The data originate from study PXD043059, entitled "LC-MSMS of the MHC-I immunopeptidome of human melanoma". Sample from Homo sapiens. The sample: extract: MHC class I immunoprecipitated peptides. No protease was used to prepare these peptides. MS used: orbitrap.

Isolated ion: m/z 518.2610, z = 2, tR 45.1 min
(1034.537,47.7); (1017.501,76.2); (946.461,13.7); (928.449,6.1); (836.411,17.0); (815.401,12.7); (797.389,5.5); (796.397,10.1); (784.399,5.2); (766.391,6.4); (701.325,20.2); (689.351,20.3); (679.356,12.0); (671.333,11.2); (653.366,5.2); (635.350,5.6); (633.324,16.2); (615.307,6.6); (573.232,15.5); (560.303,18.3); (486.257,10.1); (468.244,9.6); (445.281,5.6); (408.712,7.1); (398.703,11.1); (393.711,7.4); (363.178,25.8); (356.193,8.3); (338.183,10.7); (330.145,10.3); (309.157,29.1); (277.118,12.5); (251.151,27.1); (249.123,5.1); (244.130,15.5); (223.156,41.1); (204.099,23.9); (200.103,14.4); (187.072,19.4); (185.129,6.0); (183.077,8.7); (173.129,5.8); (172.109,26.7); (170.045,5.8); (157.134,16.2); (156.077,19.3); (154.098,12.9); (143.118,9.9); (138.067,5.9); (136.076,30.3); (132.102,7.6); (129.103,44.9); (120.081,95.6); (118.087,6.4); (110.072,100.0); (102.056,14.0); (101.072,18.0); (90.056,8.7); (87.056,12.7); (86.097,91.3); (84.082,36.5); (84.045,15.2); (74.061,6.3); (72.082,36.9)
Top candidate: QAFEDKINA
Posterior probability: 99%
Modifications: none
Chemical formula: C45H70N12O16
Calculated monoisotopic mass: 1034.5033 Da
Error: +4.0 ppm
Intensity explained: 43%
Bonds covered: 6 of 8
Source protein: Ventricular zone-expressed PH domain-containing protein homolog 1 (VEPH1, Q14D04)
Precursor neutral mass: 1034.507 Da
Order taken from the database: Q1-A2, K6-I7
Fragment matches: 90.056 (y1) | 204.099 (y2) | 445.281 (y4) | 560.303 (y5) | 689.351 (y6) | 836.411 (y7) | 200.103 (b2) | 946.461 (b8) | 187.072 (y2-NH3) | 671.333 (y6-H2O) | 183.077 (b2-NH3) | 330.145 (b3-NH3) | 573.232 (b5-H2O) | 701.325 (b6-H2O) | 815.401 (b7-NH3) | 928.449 (b8-H2O) | 101.072 (a1) | 172.109 (a2) | 486.257 (internal-EDKI) | 84.045 (imm. E-H2O) | 84.082 (imm. K-NH3) | 86.097 (imm. L/I) | 87.056 (imm. N) | 102.056 (imm. E) | 120.081 (imm. F)